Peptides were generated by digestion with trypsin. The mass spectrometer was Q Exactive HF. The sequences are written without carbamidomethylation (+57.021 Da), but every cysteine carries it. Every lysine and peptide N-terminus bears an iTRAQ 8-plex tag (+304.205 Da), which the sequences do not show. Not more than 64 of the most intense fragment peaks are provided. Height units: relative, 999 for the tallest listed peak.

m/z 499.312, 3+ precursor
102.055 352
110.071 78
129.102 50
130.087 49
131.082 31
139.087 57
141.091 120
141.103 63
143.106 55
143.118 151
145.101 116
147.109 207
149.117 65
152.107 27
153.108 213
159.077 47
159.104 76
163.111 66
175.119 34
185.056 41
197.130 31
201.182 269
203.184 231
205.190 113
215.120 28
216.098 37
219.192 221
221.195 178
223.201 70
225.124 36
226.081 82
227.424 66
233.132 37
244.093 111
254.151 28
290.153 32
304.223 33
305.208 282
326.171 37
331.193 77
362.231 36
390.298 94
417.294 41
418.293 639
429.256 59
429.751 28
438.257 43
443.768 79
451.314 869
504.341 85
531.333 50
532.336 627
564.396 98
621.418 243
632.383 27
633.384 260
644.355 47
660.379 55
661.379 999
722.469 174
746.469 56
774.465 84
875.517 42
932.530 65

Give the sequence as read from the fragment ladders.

From precursor m/z 499.312 and charge 3+, the neutral mass comes to 1494.914 Da.

The y ions, taken from the C-terminus, build up from water plus a proton (19.018):
y1 451.314: +432.296 = K(+304.21)
y2 564.396: +113.082 = L/I
y3 621.418: +57.022 = G
y4 722.469: +101.051 = T
Difference between MH+ and the last y ion: 773.45 = unidentified residues

Stepping through the b ions from the N-terminus, beginning from a proton (1.007):
b1 418.293: +417.286 = L/I with the terminal +304.21
b2 532.336: +114.043 = N
b3 661.379: +129.043 = E
b4 774.465: +113.086 = L/I
b5 875.517: +101.052 = T
b6 932.530: +57.013 = G
Remaining mass between the last b ion and MH+ - H2O: 545.38 = a gap consistent with K(+304.21) + L/I

The peptide comes out as INELTGIK, calculated mass 1494.923 Da. These steps cannot tell L from I.

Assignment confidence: very strong, 99%
Marked peaks:
- 102.06: E immonium
- 131.08: int. TG-CO
- 159.08: int. TG
- 216.10: int. NE-CO
- 226.08: int. NE-H2O
- 244.09: int. NE
- 305.21: intact tag
- 390.30: a(1)+
- 418.29: b(1)+
- 451.31: y(1)+
- 504.34: a(2)+
- 532.34: b(2)+
- 564.40: y(2)+
- 621.42: y(3)+
- 633.38: a(3)+
- 644.36: b(3)-NH3+
- 661.38: b(3)+
- 722.47: y(4)+
- 746.47: a(4)+
- 774.47: b(4)+
- 875.52: b(5)+
- 932.53: b(6)+